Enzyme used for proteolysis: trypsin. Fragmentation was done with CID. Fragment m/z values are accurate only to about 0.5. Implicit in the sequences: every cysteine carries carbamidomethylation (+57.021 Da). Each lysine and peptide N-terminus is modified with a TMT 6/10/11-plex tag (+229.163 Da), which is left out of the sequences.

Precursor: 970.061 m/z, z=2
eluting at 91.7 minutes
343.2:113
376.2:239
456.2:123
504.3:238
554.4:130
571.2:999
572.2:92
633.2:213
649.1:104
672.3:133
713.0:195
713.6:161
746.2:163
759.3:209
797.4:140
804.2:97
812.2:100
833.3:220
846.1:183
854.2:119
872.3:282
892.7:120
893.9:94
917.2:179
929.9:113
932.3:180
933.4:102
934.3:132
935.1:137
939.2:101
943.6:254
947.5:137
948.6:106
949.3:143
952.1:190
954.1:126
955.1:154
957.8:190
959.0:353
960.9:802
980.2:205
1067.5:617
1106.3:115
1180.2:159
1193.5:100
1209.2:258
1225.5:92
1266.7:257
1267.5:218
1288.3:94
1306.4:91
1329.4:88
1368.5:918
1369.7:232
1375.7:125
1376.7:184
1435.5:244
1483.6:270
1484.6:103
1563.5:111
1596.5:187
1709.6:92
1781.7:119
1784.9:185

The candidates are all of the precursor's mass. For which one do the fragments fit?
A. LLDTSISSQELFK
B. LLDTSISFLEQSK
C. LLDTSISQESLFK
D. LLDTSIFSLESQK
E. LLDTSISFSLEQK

It's E: LLDTSISFSLEQK. In terms of matched b and y ions, the counts are 16 for A, 17 for B, 15 for C, 18 for D and 23 for E.

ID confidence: 0.99
Peaks accounted for: y1 (376.2); b2 (456.2); y2 (504.3); b3 (571.2); b3 isotope (572.2); y3 (633.2); b4 (672.3); y4 (746.2); b5 (759.3); y5 (833.3); b6 (872.3); precursor-H2O++ (960.9); y6 (980.2); y7 (1067.5); b8 (1106.3); b9 (1193.5); y9 (1267.5); y10 (1368.5); y10 isotope (1369.7); b11 (1435.5); y11 (1483.6); y11 isotope (1484.6); b12 (1563.5); y12 (1596.5)